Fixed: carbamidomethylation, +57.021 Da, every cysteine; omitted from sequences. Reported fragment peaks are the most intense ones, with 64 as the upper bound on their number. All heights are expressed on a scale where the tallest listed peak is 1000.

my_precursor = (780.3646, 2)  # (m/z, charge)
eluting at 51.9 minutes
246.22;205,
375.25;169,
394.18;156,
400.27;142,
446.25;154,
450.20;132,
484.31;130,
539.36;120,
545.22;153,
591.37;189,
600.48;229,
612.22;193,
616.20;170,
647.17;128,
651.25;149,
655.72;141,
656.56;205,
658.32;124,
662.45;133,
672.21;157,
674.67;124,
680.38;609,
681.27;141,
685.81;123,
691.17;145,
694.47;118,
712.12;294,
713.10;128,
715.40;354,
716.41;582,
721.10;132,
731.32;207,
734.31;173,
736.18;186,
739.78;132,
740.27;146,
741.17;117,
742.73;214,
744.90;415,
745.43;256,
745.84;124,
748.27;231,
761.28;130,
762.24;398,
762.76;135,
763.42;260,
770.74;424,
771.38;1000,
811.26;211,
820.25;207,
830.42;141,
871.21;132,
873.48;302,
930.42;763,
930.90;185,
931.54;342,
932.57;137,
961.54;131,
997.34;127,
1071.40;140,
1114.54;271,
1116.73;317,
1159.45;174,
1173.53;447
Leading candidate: AEGEGGEGGASLVAEAR (near certain)
PTMs: none
Molecular formula: C62H102N20O27
Calculated monoisotopic mass: 1558.7223 Da
Share of listed intensity explained: 38%
Bond coverage: 12 of 16
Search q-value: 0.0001
Protein match: Uncharacterized protein (AB1Y20_006355, A0AB34J312)
Residues: 150-166
Ion assignments: {"246.22": "y2", "375.25": "y3", "446.25": "y4", "545.22": "y5", "612.22": "b7-H2O", "658.32": "y6", "680.38": "y15++", "744.90": "y16++", "745.43": "y7", "771.38": "precursor-H2O++", "873.48": "y9", "930.42": "y10", "997.34": "b12-H2O", "1114.54": "b13", "1116.73": "y12", "1173.53": "y13"}

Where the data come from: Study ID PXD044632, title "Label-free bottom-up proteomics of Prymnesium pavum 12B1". Taxon: Prymnesium parvum. Conditions of this sample: strain: 12B1; material: lyophilized cell pellet; extract: tryptic peptides (urea/SDS lysate). The protease used was trypsin. The mass spectrometer used was Orbitrap Fusion, with CID as the fragmentation method. Fragment m/z values are accurate only to about 0.5.